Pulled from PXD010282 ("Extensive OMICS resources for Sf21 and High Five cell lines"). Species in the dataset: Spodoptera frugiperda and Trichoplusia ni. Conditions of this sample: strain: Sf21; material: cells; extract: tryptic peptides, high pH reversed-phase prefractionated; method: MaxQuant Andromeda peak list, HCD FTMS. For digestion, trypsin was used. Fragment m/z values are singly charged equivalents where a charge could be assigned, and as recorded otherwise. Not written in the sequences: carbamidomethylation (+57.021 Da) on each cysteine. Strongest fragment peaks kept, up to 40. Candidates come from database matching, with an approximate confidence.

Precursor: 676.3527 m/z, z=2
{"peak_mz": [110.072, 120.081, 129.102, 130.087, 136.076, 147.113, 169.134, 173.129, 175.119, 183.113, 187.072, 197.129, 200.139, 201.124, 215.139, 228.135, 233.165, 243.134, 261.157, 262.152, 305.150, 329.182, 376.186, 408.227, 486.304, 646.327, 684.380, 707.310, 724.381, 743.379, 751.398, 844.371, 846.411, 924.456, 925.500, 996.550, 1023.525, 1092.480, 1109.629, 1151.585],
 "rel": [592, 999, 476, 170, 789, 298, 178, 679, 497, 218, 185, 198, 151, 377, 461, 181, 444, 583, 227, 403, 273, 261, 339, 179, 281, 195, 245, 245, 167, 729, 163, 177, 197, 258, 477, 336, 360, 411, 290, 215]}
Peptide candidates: {"TVQVAEWIYSR": "confident"}
Matched intensity: 30%; Bonds covered: 6 of 10; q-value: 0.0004; Neutral mass: 1350.691 Da; Termini: one end was not made by the enzyme; Residues the ladder does not order: T1-V2, A5-E6, W7-Y9
Ion assignments: Y immonium (136.076), a2 (173.129), y1 (175.119), b2-H2O (183.113), b2 (201.124), y2 (262.152), b3 (329.182), y5 (724.381), y7 (924.456), y8 (1023.525), y9 (1151.585)